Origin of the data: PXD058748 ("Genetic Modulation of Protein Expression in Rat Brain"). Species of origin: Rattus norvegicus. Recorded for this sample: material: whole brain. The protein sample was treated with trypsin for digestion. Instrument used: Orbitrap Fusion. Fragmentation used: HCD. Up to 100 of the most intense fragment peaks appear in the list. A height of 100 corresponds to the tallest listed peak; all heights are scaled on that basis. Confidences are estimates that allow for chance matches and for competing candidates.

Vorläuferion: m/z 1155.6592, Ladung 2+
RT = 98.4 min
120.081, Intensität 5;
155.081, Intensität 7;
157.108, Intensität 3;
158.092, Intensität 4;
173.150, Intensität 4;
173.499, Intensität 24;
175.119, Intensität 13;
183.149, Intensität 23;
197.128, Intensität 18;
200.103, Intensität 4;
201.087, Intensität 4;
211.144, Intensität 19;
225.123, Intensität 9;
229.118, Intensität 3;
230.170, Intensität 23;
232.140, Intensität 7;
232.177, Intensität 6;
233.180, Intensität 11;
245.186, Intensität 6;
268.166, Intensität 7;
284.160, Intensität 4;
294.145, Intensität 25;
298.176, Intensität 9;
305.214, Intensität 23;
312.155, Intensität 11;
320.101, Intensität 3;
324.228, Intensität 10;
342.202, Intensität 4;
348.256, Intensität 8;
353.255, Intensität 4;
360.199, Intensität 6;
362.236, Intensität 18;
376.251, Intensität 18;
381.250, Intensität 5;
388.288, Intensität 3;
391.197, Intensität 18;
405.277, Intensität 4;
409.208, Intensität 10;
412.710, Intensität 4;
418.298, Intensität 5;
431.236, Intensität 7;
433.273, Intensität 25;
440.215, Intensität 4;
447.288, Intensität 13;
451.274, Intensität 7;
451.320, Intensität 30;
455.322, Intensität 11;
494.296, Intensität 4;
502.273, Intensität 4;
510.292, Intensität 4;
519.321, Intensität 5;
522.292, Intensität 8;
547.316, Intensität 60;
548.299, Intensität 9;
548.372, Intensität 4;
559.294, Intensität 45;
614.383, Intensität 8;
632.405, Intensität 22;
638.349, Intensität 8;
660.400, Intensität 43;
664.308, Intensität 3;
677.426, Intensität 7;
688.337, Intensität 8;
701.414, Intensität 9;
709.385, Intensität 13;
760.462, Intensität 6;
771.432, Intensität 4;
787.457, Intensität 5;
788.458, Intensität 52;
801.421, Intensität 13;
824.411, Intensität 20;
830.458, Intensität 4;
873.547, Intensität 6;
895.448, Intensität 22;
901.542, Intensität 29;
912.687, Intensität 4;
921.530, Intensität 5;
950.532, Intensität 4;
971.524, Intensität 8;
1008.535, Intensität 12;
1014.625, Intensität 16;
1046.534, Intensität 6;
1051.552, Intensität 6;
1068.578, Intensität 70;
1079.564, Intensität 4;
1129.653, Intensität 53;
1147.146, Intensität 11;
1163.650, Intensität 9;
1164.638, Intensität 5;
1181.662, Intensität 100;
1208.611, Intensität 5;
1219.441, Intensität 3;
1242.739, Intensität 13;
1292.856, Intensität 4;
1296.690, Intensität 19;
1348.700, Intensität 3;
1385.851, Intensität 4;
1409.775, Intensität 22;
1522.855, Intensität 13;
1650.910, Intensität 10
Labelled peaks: 175.12 [y1], 232.14 [y2], 360.20 [y3], 431.24 [y4], 502.27 [y5], 559.29 [y6], 688.34 [y7], 801.42 [y8], 971.52 [y10], 1068.58 [y11], 1181.66 [y12], 1296.69 [y13], 1409.78 [y14], 1522.86 [y15], 1650.91 [y16], 362.24 [b1], 433.27 [b2], 547.32 [b3], 660.40 [b4], 788.46 [b5], 901.54 [b6], 1014.63 [b7], 1129.65 [b8], 1242.74 [b9], 157.11 [y1-H2O], 158.09 [y1-NH3], 1051.55 [y11-NH3], 1163.65 [y12-H2O], 1164.64 [y12-NH3], 771.43 [b5-NH3], 405.28 [a2], 519.32 [a3], 632.41 [a4], 760.46 [a5], 873.55 [a6], 1147.15 [precursor-NH3 2+], 155.08 [int PG], 183.15 [int LP-CO], 200.10 [int AQ], 211.14 [int LP], 229.12 [int LD], 268.17 [int LPG], 342.20 [int LLD], 381.25 [int LPGI], 510.29 [int PGIIE], 305.21 [whole tag]
Sequence: (+304.21)-GANIQLLDLPGIIEGAAQGR - very strong
Mods: a TMTpro tag on the N-terminus | Chemical formula: C95[13C]7H173N27[15N]2O31 | Mass error: +0.5 ppm | Matched intensity: 63% | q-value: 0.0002 | Species: Rattus norvegicus | Precursor neutral mass: 2309.304 Da | Order taken from the database: G11-I12